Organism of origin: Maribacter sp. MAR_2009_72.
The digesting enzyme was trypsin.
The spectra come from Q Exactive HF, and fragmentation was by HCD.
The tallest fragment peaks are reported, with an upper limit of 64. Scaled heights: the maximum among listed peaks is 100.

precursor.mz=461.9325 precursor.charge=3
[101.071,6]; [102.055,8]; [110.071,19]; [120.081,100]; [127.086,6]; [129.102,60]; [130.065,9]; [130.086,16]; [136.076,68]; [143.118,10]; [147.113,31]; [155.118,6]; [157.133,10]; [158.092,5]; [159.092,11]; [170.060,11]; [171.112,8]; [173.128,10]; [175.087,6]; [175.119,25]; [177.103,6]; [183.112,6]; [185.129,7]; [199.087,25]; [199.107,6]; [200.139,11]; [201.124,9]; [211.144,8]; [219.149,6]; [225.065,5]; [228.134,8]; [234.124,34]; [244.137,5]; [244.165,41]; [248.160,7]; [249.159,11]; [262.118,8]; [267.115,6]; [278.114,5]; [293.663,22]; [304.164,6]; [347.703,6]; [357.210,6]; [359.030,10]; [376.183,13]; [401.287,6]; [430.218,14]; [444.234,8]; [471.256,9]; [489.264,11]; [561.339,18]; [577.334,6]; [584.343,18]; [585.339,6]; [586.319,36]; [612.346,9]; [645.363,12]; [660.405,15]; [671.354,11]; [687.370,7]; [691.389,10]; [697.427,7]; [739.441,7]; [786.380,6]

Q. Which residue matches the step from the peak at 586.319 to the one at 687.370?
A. Peak-to-peak difference 101.051; matches threonine (T), residue mass 101.048.

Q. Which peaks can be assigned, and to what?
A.
m/z 147.113: y1 +K
m/z 376.183: y3 +ND
m/z 489.264: y4 +L
m/z 586.319: y5 +P
m/z 293.663: y5^2+
m/z 687.370: y6 +T
m/z 228.134: b2 +NI
m/z 471.256: b4 +KD
m/z 584.343: b5 +I
m/z 697.427: b6 +L
m/z 129.102: y1-H2O
m/z 130.086: y1-NH3
m/z 200.139: a2

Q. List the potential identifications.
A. NIKDILTPLNDK
Match confidence: near certain

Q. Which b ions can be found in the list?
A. b2, b4, b5 and b6.

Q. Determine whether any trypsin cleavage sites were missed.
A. Number missed: 1, directly after K3.